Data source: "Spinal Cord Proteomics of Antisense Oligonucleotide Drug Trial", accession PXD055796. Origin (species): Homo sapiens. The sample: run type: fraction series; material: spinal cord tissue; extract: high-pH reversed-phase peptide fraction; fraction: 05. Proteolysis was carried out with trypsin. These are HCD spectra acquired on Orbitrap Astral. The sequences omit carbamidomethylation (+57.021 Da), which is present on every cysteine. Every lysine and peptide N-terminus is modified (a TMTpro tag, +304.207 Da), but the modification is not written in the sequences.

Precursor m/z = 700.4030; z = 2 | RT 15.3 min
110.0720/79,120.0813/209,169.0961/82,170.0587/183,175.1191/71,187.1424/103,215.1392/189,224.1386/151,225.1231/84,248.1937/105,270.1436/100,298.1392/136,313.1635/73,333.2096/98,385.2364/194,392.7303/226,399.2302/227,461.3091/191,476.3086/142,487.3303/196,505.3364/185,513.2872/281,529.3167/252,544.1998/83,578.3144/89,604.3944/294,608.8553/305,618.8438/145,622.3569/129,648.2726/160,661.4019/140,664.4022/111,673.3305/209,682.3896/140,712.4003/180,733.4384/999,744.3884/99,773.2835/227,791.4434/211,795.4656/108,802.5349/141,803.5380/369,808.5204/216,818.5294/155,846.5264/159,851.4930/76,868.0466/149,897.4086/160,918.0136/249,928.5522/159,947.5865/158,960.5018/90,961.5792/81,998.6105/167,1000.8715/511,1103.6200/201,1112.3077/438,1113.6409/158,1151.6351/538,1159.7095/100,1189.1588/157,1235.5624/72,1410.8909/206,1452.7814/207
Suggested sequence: LSVELTSSLF (good, 95%)
Modifications: only the fixed ones; Elemental formula: C58[13C]7H107N11[15N]2O20; Calculated mass: 1398.7931 Da; Error: -1.2 ppm; Matched intensity: 20%; Bond coverage: 5 of 9; Source protein: Catenin beta-1 (CTNNB1, P35222); Protein positions: 674-683; Precursor neutral mass: 1398.791 Da; Peptide ends: one end was not made by the enzyme; Order not fixed by the main ion series: L1-S2, S7-F10
Explained peaks:
120.0813 Imm-F
505.3364 b2
604.3944 b3
733.4384 b4
818.5294 a5
846.5264 b5
947.5865 b6
1103.6200 b8-H2O